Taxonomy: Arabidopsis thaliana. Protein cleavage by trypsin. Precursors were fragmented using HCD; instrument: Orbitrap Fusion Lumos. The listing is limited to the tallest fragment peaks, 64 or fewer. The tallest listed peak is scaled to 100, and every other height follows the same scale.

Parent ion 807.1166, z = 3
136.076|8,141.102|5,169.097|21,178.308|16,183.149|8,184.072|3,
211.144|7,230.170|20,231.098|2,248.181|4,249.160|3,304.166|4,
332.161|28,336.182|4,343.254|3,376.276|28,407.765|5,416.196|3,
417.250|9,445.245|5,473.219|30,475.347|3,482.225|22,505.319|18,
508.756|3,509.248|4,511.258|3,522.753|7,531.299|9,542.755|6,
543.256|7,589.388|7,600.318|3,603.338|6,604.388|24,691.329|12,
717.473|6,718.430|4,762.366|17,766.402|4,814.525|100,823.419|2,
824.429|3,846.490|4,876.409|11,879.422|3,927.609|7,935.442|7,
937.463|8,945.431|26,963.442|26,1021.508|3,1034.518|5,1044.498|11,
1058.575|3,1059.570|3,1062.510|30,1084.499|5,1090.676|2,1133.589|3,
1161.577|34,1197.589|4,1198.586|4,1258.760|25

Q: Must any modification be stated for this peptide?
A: Yes. Modification(s): a TMT 6/10/11-plex tag on the N-terminus, carbamidomethylation on C4 and a TMT 6/10/11-plex tag on K18.

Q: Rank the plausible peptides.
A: (+229.16)-ATEC(+57.02)ANSVVPAYIPIVEK(+229.16)
ID confidence: 99%
Runners-up: none in contention

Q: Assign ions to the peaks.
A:
376.28: y1
505.32: y2
604.39: y3
717.47: y4
814.53: y5
407.77: y5 2+
927.61: y6
1090.68: y7
1258.76: y9
531.30: b3
691.33: b4
762.37: b5
876.41: b6
963.44: b7
1062.51: b8
1161.58: b9
945.43: b7-H2O
1044.50: b8-H2O
935.44: a7
1034.52: a8
1133.59: a9
141.10: PA-CO internal
169.10: PA internal
183.15: IP-CO internal
211.14: IP internal
231.10: TE internal
332.16: PAY internal
445.25: PAYI internal
136.08: imm. Y
230.17: intact tag

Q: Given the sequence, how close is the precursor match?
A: The expected m/z is 807.1151, making the error +1.9 ppm.

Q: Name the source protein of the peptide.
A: Coproporphyrinogen-III oxidase 1, chloroplastic (CPX1, Q9LR75), residues 288 to 305; number of other genes with the same peptide: 1.